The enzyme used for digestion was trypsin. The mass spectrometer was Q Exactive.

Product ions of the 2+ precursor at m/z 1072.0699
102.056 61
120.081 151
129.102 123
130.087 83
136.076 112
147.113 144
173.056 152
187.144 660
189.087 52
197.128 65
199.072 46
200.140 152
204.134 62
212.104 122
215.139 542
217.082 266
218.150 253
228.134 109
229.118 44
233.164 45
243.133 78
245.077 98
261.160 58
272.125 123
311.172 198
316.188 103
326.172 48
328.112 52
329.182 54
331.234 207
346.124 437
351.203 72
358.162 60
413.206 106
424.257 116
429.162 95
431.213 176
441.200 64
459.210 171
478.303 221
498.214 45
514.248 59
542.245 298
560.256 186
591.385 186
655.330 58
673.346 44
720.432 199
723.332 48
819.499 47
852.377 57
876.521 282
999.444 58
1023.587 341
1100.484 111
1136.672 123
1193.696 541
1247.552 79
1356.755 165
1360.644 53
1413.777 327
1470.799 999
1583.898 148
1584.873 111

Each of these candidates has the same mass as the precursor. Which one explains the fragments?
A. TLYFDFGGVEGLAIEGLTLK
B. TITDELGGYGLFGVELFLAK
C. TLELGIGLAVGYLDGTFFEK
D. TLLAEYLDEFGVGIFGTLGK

B, i.e. TITDELGGYGLFGVELFLAK.

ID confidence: 99%
Assignments:
* 147.113 = y1
* 218.150 = y2
* 331.234 = y3
* 478.303 = y4
* 591.385 = y5
* 720.432 = y6
* 819.499 = y7
* 876.521 = y8
* 1023.587 = y9
* 1136.672 = y10
* 1193.696 = y11
* 1356.755 = y12
* 1413.777 = y13
* 1470.799 = y14
* 1583.898 = y15
* 215.139 = b2
* 316.188 = b3
* 431.213 = b4
* 560.256 = b5
* 673.346 = b6
* 129.102 = y1-H2O
* 130.087 = y1-NH3
* 200.140 = y2-H2O
* 197.128 = b2-H2O
* 413.206 = b4-H2O
* 542.245 = b5-H2O
* 655.330 = b6-H2O
* 187.144 = a2
* 189.087 = internal TD-CO
* 199.072 = internal TD-H2O
* 217.082 = internal TD
* 228.134 = internal LGG
* 229.118 = internal VE
* 233.164 = internal LF-CO
* 243.133 = internal EL
* 245.077 = internal DE
* 261.160 = internal LF
* 328.112 = internal TDE-H2O
* 346.124 = internal TDE
* 358.162 = internal DEL
* 459.210 = internal ITDE
* 102.056 = imm. E
* 120.081 = imm. F
* 136.076 = imm. Y